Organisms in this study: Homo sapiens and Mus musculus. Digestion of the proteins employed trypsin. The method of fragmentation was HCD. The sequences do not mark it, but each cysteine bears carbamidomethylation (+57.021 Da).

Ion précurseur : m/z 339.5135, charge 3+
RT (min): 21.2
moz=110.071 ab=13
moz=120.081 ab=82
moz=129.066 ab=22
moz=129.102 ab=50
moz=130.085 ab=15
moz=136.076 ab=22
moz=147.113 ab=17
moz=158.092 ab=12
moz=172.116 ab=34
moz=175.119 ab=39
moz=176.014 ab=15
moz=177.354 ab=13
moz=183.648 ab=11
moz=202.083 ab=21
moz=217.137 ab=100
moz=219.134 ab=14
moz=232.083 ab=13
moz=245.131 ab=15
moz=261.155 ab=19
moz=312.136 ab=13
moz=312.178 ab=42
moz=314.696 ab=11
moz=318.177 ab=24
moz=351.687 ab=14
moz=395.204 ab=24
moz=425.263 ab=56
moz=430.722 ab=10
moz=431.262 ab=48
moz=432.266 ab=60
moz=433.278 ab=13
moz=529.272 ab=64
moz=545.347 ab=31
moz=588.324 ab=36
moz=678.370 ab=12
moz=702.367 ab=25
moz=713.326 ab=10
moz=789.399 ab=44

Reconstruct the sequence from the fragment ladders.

The precursor sits at m/z 339.5135 with charge 3+, so the neutral mass is 1015.519 Da.

y series | from C-terminus | start H2O + H+ (19.018):
y1 175.119: +156.101 = R
y2 312.178: +137.059 = H
y3 425.263: +113.085 = L/I
y4 588.324: +163.061 = Y
y5 702.367: +114.043 = N
y6 789.399: +87.032 = S
Intact peptide (MH+) less the final y ion: 227.13 = a gap that could be A + R, or L/I + N, or Q + V

The steps fix [227.13]SNYLHR, where a mass stands for residues that they leave open. Leu and Ile weigh the same, so both are written L.

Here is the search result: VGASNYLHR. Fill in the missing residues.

Gap 227.13 -> VGA (227.127)
The whole peptide comes to 1015.520 Da, against 1015.519 measured.

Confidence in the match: almost certain
Assignments:
110.07	H immonium
129.10	a2
136.08	Y immonium
158.09	y1-NH3
175.12	y1
312.18	y2
351.69	y5++
395.20	y6++
425.26	y3
430.72	y7++
588.32	y4
702.37	y5
789.40	y6